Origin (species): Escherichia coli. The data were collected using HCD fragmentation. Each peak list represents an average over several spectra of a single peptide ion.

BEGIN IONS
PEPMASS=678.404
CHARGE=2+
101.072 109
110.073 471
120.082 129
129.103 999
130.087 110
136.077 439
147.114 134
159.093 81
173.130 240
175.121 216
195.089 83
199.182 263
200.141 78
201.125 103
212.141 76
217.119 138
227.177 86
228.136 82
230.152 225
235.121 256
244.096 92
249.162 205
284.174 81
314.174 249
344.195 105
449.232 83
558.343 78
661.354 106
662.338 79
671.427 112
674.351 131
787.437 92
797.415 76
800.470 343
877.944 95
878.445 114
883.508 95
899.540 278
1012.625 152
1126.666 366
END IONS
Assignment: TKNLVELAQLAR [very high, 99%]
Elemental formula: C59H106N18O18
Explained intensity: 32%
Backbone bonds with an ion: 7 of 11
Source protein: HTH-type transcriptional regulator HexR (hexR, P46118)
Protein's organism: Escherichia coli
Fragment assignments: y10 at 1126.666, y7 at 800.470, y8 at 899.540, internal ELA at 314.174, b2 at 230.152, y1 at 175.121, y9 at 1012.625, y6 at 671.427, imm. Q at 101.072, b3 at 344.195, y5 at 558.343, b2-H2O at 212.141